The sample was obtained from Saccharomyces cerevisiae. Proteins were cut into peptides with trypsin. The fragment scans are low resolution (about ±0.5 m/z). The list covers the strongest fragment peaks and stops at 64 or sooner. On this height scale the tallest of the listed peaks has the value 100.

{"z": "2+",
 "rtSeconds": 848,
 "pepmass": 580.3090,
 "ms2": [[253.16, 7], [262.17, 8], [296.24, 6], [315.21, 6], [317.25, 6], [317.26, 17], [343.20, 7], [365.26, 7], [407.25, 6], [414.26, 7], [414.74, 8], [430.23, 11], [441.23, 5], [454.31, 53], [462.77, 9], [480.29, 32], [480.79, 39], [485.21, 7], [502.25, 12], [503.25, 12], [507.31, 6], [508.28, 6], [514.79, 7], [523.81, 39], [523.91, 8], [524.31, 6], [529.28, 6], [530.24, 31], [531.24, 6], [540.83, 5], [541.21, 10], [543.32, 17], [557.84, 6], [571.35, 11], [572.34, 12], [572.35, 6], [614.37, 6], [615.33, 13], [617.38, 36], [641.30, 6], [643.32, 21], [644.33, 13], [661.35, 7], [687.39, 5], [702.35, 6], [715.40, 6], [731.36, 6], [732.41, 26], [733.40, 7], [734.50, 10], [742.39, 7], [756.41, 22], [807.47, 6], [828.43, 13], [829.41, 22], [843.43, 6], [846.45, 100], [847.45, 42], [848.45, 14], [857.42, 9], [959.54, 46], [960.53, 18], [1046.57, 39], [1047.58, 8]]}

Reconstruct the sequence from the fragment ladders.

The uncharged mass of the precursor at m/z 580.3090 (2+) is 1158.603 Da.

Reading from the C-terminal end, the y series starts at water plus a proton (19.018):
y(n) 317.26: +298.24 = an open gap
y(n) 454.31: +137.05 = H
y(n) 617.38: +163.07 = Y
y(n) 732.41: +115.03 = D
y(n) 846.45: +114.04 = N
y(n) 959.54: +113.09 = L/I
y(n) 1046.57: +87.03 = S
From: last y ion; to: whole peptide (MH+); difference: 113.04 = L/I

From a start of one proton (1.007), the b ions read from the N-terminal end:
b(n) 543.32: +542.31 = an open gap
b(n) 843.43: +300.11 = a gap that may be H + Y, or N + W (this step gives no order)
How far from the last b ion to MH+ minus water? 298.17 = an open gap

Together the steps give LSLNDYH[298.24], with each open stretch written as its mass. L stands for leucine or isoleucine, which have the same mass.

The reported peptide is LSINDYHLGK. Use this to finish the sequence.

298.24 = LGK (calculated 298.200)
Calculated mass 1158.603 Da; observed 1158.603 Da.

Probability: 0.99
Matched peaks: 846.45 is y7+ | 454.31 is y4+ | 959.54 is y8+ | 847.45 is y7+ M+1 | 523.81 is y9++ | 1046.57 is y9+ | 617.38 is y5+ | 480.29 is y8++ | 732.41 is y6+ | 829.41 is y7-NH3+ | 960.53 is y8+ M+1 | 317.26 is y3+ | 543.32 is b5+ | 828.43 is y7-H2O+ | 571.35 is parent-H2O++ | 414.74 is y7-H2O++ | 1047.58 is y9+ M+1 | 733.40 is y6+ M+1 | 843.43 is b7+ | 296.24 is b3-H2O+ | 715.40 is y6-NH3+